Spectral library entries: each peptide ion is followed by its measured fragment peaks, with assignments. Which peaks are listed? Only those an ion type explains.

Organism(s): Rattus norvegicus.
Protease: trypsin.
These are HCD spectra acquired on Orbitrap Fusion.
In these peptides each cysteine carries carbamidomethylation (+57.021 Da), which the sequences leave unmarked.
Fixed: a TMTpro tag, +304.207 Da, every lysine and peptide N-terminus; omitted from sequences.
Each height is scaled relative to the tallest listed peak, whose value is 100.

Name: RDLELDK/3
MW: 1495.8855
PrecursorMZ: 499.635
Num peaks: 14
288.675 51 b2++
305.214 61 whole tag
409.738 42 b4++
451.320 73 y1
466.281 14 b5++
523.794 100 b6++
559.315 78 b2-NH3
566.347 54 y2
576.342 10 b2
679.431 26 y3
801.442 45 b4-NH3
818.469 21 b4
931.552 10 b5
1046.579 22 b6
Match probability: 85%

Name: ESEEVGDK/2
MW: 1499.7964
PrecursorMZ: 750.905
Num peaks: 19
305.214 52 whole tag
406.262 18 a1
434.257 49 b1
451.319 100 y1
521.289 11 b2
566.346 11 y2
622.336 7 a3
623.367 58 y3
632.320 5 b3-H2O
650.331 24 b3
722.435 31 y4
741.898 8 precursor-H2O++
779.373 55 b4
850.445 10 a5
851.478 9 y5
878.440 31 b5
935.463 8 b6
1050.487 38 b7
1067.551 16 y7
Match probability: 99%

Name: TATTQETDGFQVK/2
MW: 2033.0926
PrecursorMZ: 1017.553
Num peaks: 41
120.081 6 imm(F)
305.214 28 whole tag
378.267 9 a1
406.262 44 b1
449.304 5 a2
451.319 100 y1
459.288 4 b2-H2O
477.299 34 b2
550.351 5 a3
550.388 39 y2
560.337 3 b3-H2O
578.346 28 b3
651.397 5 a4
660.436 3 y3-H2O
661.383 8 b4-H2O
661.420 8 y3-NH3
678.446 20 y3
679.393 20 b4
779.456 6 a5
789.442 8 b5-H2O
807.452 22 b5
825.515 8 y4
882.535 40 y5
908.499 5 a6
936.494 23 b6
997.563 10 y6
1008.546 7 precursor-H2O++
1037.542 6 b7
1098.609 13 y7
1134.557 5 b8-H2O
1152.568 30 b8
1209.589 14 b9
1227.652 7 y8
1328.660 5 a10
1356.657 13 b10
1456.755 4 y10
1466.711 4 b11-H2O
1484.715 13 b11
1557.804 3 y11
1583.785 6 b12
1628.846 3 y12
Match probability: 99%

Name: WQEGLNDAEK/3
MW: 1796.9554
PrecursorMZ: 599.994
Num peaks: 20
143.118 22 internal-GL-CO
159.077 5 internal-EG-CO
171.113 7 internal-GL
187.072 7 internal-EG
202.083 17 internal-ND-CO
228.134 6 internal-LN
230.077 21 internal-ND
301.115 5 internal-NDA
305.215 50 whole tag
451.321 100 y1
463.299 21 a1
491.294 58 b1
562.354 12 y2-H2O
580.364 52 y2
619.354 47 b2
651.401 32 y3
748.394 32 b3
766.428 6 y4
805.417 60 b4
918.503 6 b5
Match probability: 99%